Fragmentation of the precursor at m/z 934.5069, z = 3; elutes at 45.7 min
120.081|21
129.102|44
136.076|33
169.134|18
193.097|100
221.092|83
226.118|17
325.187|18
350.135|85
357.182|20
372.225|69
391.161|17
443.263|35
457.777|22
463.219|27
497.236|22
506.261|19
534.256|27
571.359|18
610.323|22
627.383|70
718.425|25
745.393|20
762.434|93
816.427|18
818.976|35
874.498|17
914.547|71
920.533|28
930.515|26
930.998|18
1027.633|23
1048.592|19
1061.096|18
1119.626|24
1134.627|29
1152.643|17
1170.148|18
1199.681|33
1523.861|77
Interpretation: GYELAFDQLQLPVQGDLPVFKAPAGK
Conf.: 99%
Close rivals: none
Modifications: none
Formula: C131H201N31O37
Mass error: +6.7 ppm
Share of listed intensity explained: 80%
Bond coverage: 14 of 25
Neutral mass: 2800.499 Da
Residues whose order the peaks leave open: G1-Y2, D7-Q10, P12-Q14, G15-D16, P18-V19, P23-K26
Assignments: F immonium (120.08); y1-H2O (129.10); Y immonium (136.08); a2 (193.10); b2 (221.09); internal-PAG (226.12); internal-PVQ (325.19); b3 (350.14); y4 (372.23); internal-FDQ (391.16); y5 (443.26); y9^2 (457.78); b4 (463.22); internal-PVQGD (497.24); a5 (506.26); b5 (534.26); y6 (571.36); internal-PVQGDL (610.32); y7 (718.43); y15^2 (762.43); y16^2 (818.98); y17-NH3^2 (874.50); y9 (914.55); y10 (1027.63); y20^2 (1061.10); y21^2 (1134.63); y22^2 (1170.15); y12 (1199.68); y15 (1523.86)

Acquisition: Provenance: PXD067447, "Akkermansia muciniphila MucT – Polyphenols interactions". Sample organism: Akkermansia muciniphila ATCC BAA-835. The sample: strain: MucT (ATCC BAA-835); material: cells; medium: basal medium; treatment: vehicle control; time: 12 h. The peptides result from digestion with trypsin. Mass spectrometer: Orbitrap Exploris 480. Fragmentation method: HCD.